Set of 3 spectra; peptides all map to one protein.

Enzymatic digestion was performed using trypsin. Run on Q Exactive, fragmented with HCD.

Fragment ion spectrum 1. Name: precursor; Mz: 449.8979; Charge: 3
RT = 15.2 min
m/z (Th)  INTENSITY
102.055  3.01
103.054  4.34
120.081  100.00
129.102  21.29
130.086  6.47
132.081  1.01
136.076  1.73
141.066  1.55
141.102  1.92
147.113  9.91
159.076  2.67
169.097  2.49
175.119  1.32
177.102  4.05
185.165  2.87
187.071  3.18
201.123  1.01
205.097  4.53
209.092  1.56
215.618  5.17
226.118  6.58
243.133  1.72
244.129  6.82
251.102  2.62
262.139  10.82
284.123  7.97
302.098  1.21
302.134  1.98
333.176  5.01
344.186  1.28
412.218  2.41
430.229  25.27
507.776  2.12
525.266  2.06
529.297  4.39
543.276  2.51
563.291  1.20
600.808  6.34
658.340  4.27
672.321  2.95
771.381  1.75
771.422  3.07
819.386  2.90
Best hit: FGEDKLEVPADK
Assignment confidence: very strong, 99%
Could also be: -
Matched peaks: 102.055 Imm-E, 120.081 Imm-F, 129.102 y1-18, 130.086 y1-17, 141.102 internal-PA-28, 147.113 y1, 159.076 internal-GE-28, 169.097 internal-PA, 177.102 a2, 187.071 internal-GE, 205.097 b2, 215.618 y4^2, 243.133 internal-LE, 244.129 y2-18, 262.139 y2, 284.123 internal-PAD, 302.098 internal-GED, 333.176 y3, 412.218 y4-18, 430.229 y4, 507.776 y9^2, 529.297 y5, 563.291 y10-18^2, 600.808 y11^2, 658.340 y6, 771.422 y7, 819.386 b7

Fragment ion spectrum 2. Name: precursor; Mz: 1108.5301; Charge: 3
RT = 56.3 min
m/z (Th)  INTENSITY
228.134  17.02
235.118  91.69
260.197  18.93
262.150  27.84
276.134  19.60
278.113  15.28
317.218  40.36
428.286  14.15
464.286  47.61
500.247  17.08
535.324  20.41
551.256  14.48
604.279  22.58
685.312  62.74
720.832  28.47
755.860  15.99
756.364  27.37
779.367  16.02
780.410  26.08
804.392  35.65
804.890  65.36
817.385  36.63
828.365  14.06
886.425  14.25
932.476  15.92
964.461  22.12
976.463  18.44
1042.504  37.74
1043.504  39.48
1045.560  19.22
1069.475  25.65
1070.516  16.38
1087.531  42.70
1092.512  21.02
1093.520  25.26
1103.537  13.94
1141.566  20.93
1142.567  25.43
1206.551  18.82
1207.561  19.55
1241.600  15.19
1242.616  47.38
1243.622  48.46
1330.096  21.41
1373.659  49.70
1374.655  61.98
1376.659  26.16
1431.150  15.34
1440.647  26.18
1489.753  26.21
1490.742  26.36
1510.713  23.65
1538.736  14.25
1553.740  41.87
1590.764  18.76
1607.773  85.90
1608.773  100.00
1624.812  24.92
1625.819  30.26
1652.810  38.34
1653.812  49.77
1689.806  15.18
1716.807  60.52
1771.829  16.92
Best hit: DRDIAM[Oxidation]VFQNYALYPHMTVFDNMAFGLK
Assignment confidence: very strong, 99%
Could also be: -
Matched peaks: 235.118 internal-PH, 260.197 y2, 276.134 internal-FQ, 278.113 internal-NY, 317.218 y3, 464.286 y4, 500.247 b4, 535.324 y5, 685.312 b11^2, 720.832 b12^2, 755.860 y13^2, 756.364 y13^2 M+1, 780.410 y7, 804.392 y14^2, 804.890 y14^2 M+1, 817.385 b7, 964.461 b8, 1042.504 y9, 1043.504 y9 M+1, 1092.512 b9, 1093.520 b9 M+1, 1141.566 y10, 1142.567 y10 M+1, 1206.551 b10, 1207.561 b10 M+1, 1242.616 y11, 1243.622 y11 M+1, 1373.659 y12, 1374.655 y12 M+1, 1376.659 b12-64, 1440.647 b12, 1510.713 y13, 1553.740 b13, 1590.764 y14-17, 1607.773 y14, 1608.773 y14 M+1, 1652.810 b14-64, 1653.812 b14-64 M+1, 1716.807 b14

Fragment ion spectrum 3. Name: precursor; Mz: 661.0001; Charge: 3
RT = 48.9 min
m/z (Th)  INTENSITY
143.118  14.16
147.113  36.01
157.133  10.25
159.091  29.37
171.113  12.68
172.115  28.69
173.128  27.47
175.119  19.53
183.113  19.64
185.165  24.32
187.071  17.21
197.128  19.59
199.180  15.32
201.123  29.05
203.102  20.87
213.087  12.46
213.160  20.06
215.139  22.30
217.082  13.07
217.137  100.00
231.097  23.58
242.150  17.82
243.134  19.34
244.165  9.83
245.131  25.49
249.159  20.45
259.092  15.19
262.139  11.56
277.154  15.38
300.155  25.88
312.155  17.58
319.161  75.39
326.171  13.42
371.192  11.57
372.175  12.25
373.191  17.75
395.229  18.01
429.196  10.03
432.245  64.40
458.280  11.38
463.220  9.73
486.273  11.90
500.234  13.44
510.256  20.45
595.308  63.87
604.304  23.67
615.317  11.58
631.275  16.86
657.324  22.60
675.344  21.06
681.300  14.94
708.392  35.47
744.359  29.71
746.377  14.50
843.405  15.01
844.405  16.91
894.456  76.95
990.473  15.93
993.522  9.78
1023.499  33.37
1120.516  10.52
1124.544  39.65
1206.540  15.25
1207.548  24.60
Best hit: MIAGLEEITEGELYIGDK
Assignment confidence: very strong, 99%
Could also be: -
Matched peaks: 143.118 internal-GL-28, 147.113 y1, 171.113 internal-GL, 187.071 internal-EG, 197.128 internal-IT-18, 203.102 internal-TE-28, 213.087 internal-TE-18, 215.139 internal-IT, 217.137 a2, 231.097 internal-TE, 242.150 internal-IAG, 243.134 internal-LE, 245.131 b2, 249.159 internal-LY-28, 259.092 internal-EE, 262.139 y2, 277.154 internal-LY, 300.155 internal-GLE, 319.161 y3, 371.192 internal-AGLE, 372.175 internal-LEE, 373.191 b4, 429.196 internal-GLEE, 432.245 y4, 458.280 a5, 463.220 internal-GELY, 486.273 b5, 595.308 y5, 615.317 b6, 708.392 y6, 744.359 b7, 894.456 y8, 1023.499 y9, 1124.544 y10

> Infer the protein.
Maltodextrin import ATP-binding protein MsmX (msmX, L7VTH6, Thermoclostridium stercorarium).

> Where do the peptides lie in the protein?
MIAGLEEITEGELYIGDK (49-66), DRDIAMVFQNYALYPHMTVFDNMAFGLK (75-102), FGEDKLEVPADK (258-269).

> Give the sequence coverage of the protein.
They cover 16% of the protein, 58 of its 370 residues.